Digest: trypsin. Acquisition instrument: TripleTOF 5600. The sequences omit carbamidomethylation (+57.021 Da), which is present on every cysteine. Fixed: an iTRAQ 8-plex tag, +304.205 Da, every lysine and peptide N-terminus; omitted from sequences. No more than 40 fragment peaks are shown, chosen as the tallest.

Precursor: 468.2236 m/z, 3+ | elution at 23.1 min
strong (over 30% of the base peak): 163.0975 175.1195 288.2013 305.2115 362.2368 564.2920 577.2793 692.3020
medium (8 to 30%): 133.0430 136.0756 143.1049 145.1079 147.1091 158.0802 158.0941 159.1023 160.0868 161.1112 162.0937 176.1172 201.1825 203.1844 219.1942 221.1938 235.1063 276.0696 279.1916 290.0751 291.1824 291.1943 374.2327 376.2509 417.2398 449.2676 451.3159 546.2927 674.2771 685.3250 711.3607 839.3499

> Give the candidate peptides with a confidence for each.
GSDFDCELR (90%)

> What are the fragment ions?
| m/z | ion |
|---|---|
| 133.0430 | immonium C(cam) |
| 158.0941 | y1-NH3+ |
| 175.1195 | y1+ |
| 288.2013 | y2+ |
| 305.2115 | tag ion |
| 362.2368 | b1+ |
| 417.2398 | y3+ |
| 449.2676 | b2+ |
| 546.2927 | b3-H2O+ |
| 564.2920 | b3+ |
| 577.2793 | y4+ |
| 692.3020 | y5+ |
| 711.3607 | b4+ |

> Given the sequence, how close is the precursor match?
A theoretical m/z of 468.2240 puts the error at -0.8 ppm.